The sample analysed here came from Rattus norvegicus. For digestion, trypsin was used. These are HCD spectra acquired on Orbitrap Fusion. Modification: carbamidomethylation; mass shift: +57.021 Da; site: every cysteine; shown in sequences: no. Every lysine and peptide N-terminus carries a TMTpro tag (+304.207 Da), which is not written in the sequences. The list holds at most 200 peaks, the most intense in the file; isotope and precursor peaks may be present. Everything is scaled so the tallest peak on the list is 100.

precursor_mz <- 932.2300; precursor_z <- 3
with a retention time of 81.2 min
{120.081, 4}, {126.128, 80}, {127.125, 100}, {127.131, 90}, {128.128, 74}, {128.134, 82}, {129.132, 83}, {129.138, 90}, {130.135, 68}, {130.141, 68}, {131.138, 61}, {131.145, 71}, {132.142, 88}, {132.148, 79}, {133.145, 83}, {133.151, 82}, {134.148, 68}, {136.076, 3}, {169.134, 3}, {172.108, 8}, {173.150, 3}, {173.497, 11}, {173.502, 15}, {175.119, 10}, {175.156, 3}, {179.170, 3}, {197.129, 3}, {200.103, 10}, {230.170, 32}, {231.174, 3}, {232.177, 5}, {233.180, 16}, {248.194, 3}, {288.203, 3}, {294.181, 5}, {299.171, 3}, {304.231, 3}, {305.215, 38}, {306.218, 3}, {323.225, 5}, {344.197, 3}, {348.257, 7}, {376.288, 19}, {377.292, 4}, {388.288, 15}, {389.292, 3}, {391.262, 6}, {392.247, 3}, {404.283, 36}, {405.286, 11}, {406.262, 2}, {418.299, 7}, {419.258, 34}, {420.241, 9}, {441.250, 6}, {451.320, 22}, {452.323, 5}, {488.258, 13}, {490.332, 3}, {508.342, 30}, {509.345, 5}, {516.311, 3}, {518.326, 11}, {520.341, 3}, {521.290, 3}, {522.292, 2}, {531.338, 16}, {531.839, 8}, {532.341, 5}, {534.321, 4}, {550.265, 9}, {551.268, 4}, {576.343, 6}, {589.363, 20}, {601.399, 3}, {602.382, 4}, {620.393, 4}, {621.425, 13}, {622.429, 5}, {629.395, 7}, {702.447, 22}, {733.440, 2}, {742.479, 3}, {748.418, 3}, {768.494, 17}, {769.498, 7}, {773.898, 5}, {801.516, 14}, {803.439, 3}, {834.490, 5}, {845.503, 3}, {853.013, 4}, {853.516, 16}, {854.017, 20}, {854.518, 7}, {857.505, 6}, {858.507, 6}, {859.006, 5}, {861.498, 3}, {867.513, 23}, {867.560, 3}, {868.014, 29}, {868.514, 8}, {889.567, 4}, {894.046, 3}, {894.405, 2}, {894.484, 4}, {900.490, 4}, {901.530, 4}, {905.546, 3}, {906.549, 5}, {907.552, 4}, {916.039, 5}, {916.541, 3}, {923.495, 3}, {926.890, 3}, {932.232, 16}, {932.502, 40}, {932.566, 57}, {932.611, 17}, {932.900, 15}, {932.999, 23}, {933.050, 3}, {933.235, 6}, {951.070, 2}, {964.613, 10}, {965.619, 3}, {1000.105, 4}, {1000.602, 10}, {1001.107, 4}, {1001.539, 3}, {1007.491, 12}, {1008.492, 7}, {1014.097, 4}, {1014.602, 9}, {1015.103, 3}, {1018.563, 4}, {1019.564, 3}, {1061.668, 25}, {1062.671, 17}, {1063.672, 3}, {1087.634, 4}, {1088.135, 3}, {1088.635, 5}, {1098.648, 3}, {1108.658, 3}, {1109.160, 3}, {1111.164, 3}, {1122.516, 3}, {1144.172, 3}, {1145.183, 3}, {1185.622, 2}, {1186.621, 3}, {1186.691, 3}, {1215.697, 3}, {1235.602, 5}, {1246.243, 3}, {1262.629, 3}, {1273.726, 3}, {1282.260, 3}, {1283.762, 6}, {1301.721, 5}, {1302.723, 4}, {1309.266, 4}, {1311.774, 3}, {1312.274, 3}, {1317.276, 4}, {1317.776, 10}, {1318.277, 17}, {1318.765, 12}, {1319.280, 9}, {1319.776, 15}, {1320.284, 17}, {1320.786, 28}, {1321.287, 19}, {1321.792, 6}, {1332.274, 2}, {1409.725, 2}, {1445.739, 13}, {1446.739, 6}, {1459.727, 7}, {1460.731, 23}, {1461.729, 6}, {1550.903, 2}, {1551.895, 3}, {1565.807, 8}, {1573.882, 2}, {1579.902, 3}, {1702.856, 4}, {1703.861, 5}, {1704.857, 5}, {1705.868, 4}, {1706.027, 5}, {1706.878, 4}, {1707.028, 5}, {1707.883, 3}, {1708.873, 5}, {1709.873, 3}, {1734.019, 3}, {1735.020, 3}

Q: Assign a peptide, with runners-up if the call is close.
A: DRPFPTPVSKPPVFLGK (99%)

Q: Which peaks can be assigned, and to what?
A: {"120.081": "F immonium", "126.128": "reporter", "127.125": "reporter", "127.131": "reporter", "128.128": "reporter", "128.134": "reporter", "129.132": "reporter", "129.138": "reporter", "130.135": "reporter", "130.141": "reporter", "131.138": "reporter", "131.145": "reporter", "132.142": "reporter", "132.148": "reporter", "133.145": "reporter", "133.151": "reporter", "134.148": "reporter", "294.181": "int(PPV)", "305.215": "intact tag", "306.218": "intact tag iso1", "344.197": "int(PVF)", "392.247": "a1", "420.241": "b1", "441.250": "int(PPVF)", "451.320": "y1", "452.323": "y1 iso1", "490.332": "y2-H2O", "508.342": "y2", "509.345": "y2 iso1", "531.338": "y7++", "531.839": "y7++ iso1", "532.341": "y7++ iso2", "576.343": "b2", "621.425": "y3", "622.429": "y3 iso1", "768.494": "y4", "769.498": "y4 iso1", "803.439": "b4-NH3", "858.507": "b10-H2O++", "859.006": "b10-H2O++ iso1", "867.513": "b10++", "867.560": "y5", "868.014": "b10++ iso1", "868.514": "b10++ iso2", "900.490": "b5-NH3", "916.039": "b11++", "916.541": "b11++ iso1", "932.232": "precursor+++", "964.613": "y6", "965.619": "y6 iso1", "1001.539": "b6-NH3", "1014.097": "b13++", "1014.602": "b13++ iso1", "1015.103": "b13++ iso2", "1018.563": "b6", "1019.564": "b6 iso1", "1061.668": "y7", "1062.671": "y7 iso1", "1063.672": "y7 iso2", "1087.634": "b14++", "1088.135": "b14++ iso1", "1088.635": "b14++ iso2", "1144.172": "b15++", "1273.726": "a9", "1301.721": "b9", "1302.723": "b9 iso1", "1706.027": "a10", "1707.028": "a10 iso1", "1734.019": "b10", "1735.020": "b10 iso1"}